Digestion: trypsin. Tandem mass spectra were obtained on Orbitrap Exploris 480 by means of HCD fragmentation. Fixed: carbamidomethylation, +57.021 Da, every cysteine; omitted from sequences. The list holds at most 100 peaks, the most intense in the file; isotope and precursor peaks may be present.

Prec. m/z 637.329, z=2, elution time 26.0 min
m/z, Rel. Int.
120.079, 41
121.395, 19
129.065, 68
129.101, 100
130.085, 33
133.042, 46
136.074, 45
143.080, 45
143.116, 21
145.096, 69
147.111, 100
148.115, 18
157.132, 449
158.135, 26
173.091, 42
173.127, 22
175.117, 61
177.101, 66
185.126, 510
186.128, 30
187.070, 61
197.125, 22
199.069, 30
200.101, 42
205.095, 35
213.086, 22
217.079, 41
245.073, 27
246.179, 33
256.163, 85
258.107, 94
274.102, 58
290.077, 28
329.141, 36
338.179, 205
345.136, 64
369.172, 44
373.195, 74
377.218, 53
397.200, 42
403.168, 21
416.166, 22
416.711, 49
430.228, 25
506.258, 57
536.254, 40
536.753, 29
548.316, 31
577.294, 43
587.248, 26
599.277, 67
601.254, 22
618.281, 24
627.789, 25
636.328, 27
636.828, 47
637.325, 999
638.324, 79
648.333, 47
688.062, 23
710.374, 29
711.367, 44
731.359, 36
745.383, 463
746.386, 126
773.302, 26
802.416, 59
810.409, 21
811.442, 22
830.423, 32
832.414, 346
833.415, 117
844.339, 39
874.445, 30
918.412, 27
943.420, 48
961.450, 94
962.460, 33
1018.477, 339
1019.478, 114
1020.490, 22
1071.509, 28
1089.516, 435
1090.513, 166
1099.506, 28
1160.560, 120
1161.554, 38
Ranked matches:
- LAAGESPAAEMVK (99%)
Modifications: none
Calculated mass: 1272.6384 Da
Intensity explained: 65%
Ion assignments:
| m/z | ion |
|---|---|
| 129.065 | int. AG |
| 129.101 | y1-H2O+ |
| 130.085 | y1-NH3+ |
| 143.080 | int. AA |
| 147.111 | y1+ |
| 148.115 | y1+ isotope |
| 157.132 | a2+ |
| 158.135 | a2+ isotope |
| 185.126 | b2+ |
| 186.128 | b2+ isotope |
| 187.070 | int. GE |
| 199.069 | int. ES-H2O |
| 200.101 | int. AAG |
| 217.079 | int. ES |
| 246.179 | y2+ |
| 256.163 | b3+ |
| 258.107 | int. AGE |
| 274.102 | int. GES |
| 329.141 | int. AAGE |
| 345.136 | int. AGES |
| 369.172 | int. PAAE |
| 373.195 | y7++ |
| 377.218 | y3+ |
| 416.711 | y8++ |
| 506.258 | y4+ |
| 536.254 | y11-H2O++ |
| 536.753 | y11-H2O++ isotope |
| 577.294 | y5+ |
| 599.277 | int. PAAEMV |
| 648.333 | y6+ |
| 745.383 | y7+ |
| 746.386 | y7+ isotope |
| 832.414 | y8+ |
| 833.415 | y8+ isotope |
| 961.450 | y9+ |
| 962.460 | y9+ isotope |
| 1018.477 | y10+ |
| 1019.478 | y10+ isotope |
| 1020.490 | y10+ 2nd isotope |
| 1071.509 | y11-H2O+ |
| 1089.516 | y11+ |
| 1090.513 | y11+ isotope |
| 1160.560 | y12+ |
| 1161.554 | y12+ isotope |